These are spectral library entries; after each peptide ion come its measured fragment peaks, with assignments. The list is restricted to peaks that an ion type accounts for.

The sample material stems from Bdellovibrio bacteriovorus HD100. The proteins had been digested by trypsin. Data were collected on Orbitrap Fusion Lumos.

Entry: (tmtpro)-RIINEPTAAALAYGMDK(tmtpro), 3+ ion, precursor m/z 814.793
451.319 638 y1
566.347 178 y2
600.355 317 b8 2+
635.874 647 b9 2+
671.393 999 b10 2+
727.938 227 b11 2+
754.407 358 y4
917.467 197 y5
988.509 161 y6
How sure: firm

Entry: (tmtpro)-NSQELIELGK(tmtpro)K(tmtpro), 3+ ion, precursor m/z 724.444
305.214 427 tag ion
419.257 403 b1
451.320 713 y1
470.824 344 y3 2+
506.287 169 b2
527.367 476 y4 2+
591.887 435 y5 2+
634.347 330 b3
648.431 260 y6 2+
704.970 173 y7 2+
718.440 251 precursor-H2O 3+
763.389 999 b4
861.005 363 b10 2+
876.472 906 b5
940.642 606 y3
989.558 493 b6
1053.726 346 y4
1118.599 608 b7
1182.770 394 y5
1231.685 324 b8
1295.853 256 y6
How sure: firm